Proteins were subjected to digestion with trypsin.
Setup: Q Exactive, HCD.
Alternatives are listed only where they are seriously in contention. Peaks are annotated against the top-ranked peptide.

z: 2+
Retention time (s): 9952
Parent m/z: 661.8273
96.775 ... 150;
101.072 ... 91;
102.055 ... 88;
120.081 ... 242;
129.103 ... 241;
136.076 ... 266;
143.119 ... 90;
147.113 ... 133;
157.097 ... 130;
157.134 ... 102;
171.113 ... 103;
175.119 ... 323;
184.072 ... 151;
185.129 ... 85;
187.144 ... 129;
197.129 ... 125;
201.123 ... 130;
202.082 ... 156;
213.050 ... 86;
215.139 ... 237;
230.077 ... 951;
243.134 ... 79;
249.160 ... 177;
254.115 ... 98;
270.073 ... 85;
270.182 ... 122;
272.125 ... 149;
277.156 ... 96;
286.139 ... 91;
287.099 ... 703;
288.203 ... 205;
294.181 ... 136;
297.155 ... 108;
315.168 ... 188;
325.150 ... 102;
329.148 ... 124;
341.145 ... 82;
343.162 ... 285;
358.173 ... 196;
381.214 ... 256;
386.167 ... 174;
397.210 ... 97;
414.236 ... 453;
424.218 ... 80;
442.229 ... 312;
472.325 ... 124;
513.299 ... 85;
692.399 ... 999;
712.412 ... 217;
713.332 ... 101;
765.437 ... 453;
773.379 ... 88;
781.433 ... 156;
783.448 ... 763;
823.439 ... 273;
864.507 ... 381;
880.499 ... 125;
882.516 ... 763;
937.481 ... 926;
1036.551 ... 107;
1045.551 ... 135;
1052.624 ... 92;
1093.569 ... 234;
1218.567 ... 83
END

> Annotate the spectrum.
y1+ +K	147.113
y2+ +F	294.181
y3+ +S	381.214
y6+ +PTL	692.399
y7+ +M	823.439
y8+ +N	937.481
y9+ +V	1036.551
y10+ +G	1093.569
b2+ +ND	230.077
b3+ +G	287.099
b4+ +V	386.167
y1-H2O+	129.103
y2-NH3+	277.156
b2-NH3+	213.050
b3-NH3+	270.073
a2+	202.082
a4+	358.173
DGV internal	272.125
imm. F	120.081

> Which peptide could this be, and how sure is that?
1. NDGVNMPTLSFK 99%